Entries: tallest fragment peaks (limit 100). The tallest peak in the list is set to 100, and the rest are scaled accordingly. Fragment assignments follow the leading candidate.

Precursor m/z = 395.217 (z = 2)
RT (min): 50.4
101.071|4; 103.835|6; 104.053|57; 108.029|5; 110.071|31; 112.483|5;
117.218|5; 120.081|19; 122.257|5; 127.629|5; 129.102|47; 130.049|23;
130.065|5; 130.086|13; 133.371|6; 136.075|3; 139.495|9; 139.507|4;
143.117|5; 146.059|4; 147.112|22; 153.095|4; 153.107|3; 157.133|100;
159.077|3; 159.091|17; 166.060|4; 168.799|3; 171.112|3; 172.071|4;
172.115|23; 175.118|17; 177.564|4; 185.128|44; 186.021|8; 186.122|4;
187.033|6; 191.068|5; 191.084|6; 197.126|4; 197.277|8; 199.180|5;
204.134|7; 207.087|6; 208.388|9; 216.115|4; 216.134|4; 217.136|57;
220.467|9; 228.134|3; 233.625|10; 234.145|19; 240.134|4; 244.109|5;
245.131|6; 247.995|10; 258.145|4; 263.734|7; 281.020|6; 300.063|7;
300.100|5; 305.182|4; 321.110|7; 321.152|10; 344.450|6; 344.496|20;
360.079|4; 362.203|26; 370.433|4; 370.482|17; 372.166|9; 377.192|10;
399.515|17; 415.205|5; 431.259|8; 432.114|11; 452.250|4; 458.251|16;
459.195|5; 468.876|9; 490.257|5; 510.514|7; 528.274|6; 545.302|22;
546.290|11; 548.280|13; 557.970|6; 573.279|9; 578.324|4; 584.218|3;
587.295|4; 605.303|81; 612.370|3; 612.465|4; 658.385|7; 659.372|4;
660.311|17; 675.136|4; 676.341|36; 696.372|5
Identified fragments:
- y1-H2O, 129.10
- y1-NH3, 130.09
- y1, 147.11
- a2, 157.13
- imm(W), 159.09
- b2, 185.13
- y2-H2O, 216.13
- y2, 234.15
- y3, 305.18
- y4, 362.20
- int(AGWG), 372.17
- y5, 548.28
- y6-H2O, 587.30
- y6, 605.30
- y7, 676.34
Shortlist:
1. LAGWGASK (99%)
Molecular formula: C36H56N10O10
Monoisotopic mass: 788.4181 Da
Matched intensity: 37%
Cleavages seen: 7 of 7
Order taken from the database: none

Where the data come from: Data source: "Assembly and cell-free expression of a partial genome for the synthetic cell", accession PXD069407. Recorded for this sample: material: cell-free expression reaction (PURE system); time: 16 h at 37 °C; extract: tryptic digest. Enzymatic digestion was performed using trypsin. MS instrument: Q Exactive.